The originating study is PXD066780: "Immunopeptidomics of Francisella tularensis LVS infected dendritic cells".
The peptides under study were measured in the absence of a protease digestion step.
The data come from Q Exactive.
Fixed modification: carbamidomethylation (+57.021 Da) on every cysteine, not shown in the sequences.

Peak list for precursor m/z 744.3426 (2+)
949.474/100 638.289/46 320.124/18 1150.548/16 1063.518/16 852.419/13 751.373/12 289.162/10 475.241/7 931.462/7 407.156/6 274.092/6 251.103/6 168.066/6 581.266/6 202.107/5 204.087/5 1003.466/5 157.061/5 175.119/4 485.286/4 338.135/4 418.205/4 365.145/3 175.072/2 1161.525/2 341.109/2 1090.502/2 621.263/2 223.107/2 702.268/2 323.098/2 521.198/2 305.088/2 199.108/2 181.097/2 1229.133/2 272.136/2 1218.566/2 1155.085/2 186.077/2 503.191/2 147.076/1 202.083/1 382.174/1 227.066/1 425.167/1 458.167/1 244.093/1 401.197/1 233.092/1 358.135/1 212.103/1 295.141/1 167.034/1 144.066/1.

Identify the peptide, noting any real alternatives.
SSYSNPTIGYENR (confidence 0.99)

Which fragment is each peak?
- 175.119: y1
- 289.162: y2
- 418.205: y3
- 581.266: y4
- 638.289: y5
- 751.373: y6
- 852.419: y7
- 949.474: y8
- 475.241: y8(2+)
- 1063.518: y9
- 1150.548: y10
- 175.072: b2
- 338.135: b3
- 425.167: b4
- 272.136: y2-NH3
- 621.263: y5-NH3
- 931.462: y8-H2O
- 157.061: b2-H2O
- 320.124: b3-H2O
- 407.156: b4-H2O
- 521.198: b5-H2O
- 147.076: a2
- 181.097: int(PT-H2O)
- 199.108: int(PT)
- 202.083: int(SN)
- 212.103: int(NP)
- 223.107: int(SY-CO)
- 233.092: int(SY-H2O)
- 244.093: int(EN)
- 251.103: int(SY)
- 365.145: int(YSN)

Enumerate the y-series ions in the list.
y1, y2, y3, y4, y5, y6, y7, y8, y9 and y10.